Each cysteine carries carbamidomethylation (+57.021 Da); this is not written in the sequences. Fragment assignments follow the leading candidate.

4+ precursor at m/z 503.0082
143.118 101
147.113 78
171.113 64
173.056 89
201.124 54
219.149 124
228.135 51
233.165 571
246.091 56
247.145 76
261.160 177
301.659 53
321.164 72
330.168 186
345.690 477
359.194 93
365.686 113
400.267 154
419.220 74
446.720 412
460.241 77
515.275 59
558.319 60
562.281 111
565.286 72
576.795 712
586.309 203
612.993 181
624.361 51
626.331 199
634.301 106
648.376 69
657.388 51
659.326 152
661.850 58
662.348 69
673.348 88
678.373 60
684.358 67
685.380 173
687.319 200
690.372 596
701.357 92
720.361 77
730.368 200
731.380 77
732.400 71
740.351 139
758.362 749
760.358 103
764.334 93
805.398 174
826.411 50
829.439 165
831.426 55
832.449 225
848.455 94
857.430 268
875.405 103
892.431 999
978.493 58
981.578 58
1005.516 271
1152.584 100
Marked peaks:
- 147.113: y1 +K
- 690.372: y5
- 345.690: y5++
- 805.398: y6 +D
- 892.431: y7 +S
- 446.720: y7++
- 1005.516: y8 +I
- 1152.584: y9 +F
- 576.795: y9++
- 626.331: y10++ +V
- 661.850: y11++ +A
- 612.993: y16+++
- 173.056: b2 +GD
- 687.319: b7
- 758.362: b8 +A
- 857.430: b9 +V
- 673.348: y5-NH3
- 875.405: y7-NH3
- 740.351: b8-H2O
- 659.326: a7
- 730.368: a8
- 829.439: a9
- 143.118: internal-GL-CO
- 171.113: internal-GL
- 201.124: internal-IS
- 219.149: internal-VF-CO
- 233.165: internal-FI-CO
- 247.145: internal-VF
- 261.160: internal-FI
- 662.348: y11++ isotope
Likeliest peptide: GDGMRGLAVFISDIRNCK
Confidence: 0.99
Modifications: only the fixed ones; Cleavages seen: 9 of 17; Observed mass: 2008.004 Da

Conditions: Taxon: Homo sapiens. Sample details: strain: U2OS; treatment: untreated; time: 0 h; extract: His10-SUMO-2 conjugate purification (denaturing). Digestion was done with trypsin. The spectra were recorded with HCD fragmentation.